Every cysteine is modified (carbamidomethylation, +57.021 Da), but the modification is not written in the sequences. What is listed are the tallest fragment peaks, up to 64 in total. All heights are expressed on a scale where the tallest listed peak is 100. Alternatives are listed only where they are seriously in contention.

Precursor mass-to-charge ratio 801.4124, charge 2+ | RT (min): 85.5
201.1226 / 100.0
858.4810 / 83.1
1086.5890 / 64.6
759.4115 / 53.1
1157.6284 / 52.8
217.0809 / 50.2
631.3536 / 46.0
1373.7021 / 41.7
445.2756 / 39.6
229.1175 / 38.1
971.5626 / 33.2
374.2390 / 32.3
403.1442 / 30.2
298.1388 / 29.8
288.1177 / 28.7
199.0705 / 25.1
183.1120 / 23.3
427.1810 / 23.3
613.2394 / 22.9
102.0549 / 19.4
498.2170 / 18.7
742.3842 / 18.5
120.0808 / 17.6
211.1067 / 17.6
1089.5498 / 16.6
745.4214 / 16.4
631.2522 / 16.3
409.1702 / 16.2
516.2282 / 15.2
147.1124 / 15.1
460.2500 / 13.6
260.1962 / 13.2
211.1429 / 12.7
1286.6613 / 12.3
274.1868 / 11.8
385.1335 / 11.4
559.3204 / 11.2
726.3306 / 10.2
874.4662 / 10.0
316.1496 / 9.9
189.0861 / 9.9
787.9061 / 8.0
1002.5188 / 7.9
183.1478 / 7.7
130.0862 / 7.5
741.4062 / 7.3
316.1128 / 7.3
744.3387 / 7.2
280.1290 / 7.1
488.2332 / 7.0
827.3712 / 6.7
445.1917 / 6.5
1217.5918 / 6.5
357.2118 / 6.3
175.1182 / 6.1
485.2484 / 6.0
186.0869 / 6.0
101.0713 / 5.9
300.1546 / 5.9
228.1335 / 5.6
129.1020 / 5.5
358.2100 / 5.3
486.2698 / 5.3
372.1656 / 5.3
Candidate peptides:
1) EVSEADIVQWANLK 99%
Elemental formula: C71H112N18O24; Monoisotopic mass: 1600.8097 Da; Error: +0.3 ppm; Share of listed intensity explained: 82%; Bond coverage: 12 of 13; Order not shown by the fragments: E1-V2
Assigned peaks:
a2: 201.1226
y7: 858.4810
y9: 1086.5890
y6: 759.4115
y10: 1157.6284
int. SE: 217.0809
y5: 631.3536
y12: 1373.7021
y4: 445.2756
b2: 229.1175
y8: 971.5626
y3: 374.2390
int. SEAD: 403.1442
b3-H2O: 298.1388
int. SEA: 288.1177
int. SE-H2O: 199.0705
b4-H2O: 427.1810
b6-H2O: 613.2394
a1: 102.0549
b5-H2O: 498.2170
y6-NH3: 742.3842
b2-H2O: 211.1067
b6: 631.2522
b5: 516.2282
y1: 147.1124
y2: 260.1962
y11: 1286.6613
b7-H2O: 726.3306
b3: 316.1496
int. SE-CO: 189.0861
y1-NH3: 130.0862
int. EAD: 316.1128
b7: 744.3387
a5: 488.2332
b4: 445.1917
y3-NH3: 357.2118
int. VQWA: 485.2484
int. AN: 186.0869
imm Q: 101.0713
int. ADI: 300.1546
int. VQ: 228.1335
y1-H2O: 129.1020
int. WAN: 372.1656

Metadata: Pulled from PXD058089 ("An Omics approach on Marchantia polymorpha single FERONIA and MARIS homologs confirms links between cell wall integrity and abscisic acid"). Sample: Marchantia polymorpha. The sample: run type: fraction series; material: thallus with rhizoids; pooled conditions: Tak-1, Tak-2, Mpfer-1, Mpmri-1; extract: strong cation exchange fractionation; fraction: SCX fraction 5. Peptides were produced with trypsin as the protease. Instrument used: Q Exactive Plus. Fragmentation used: HCD.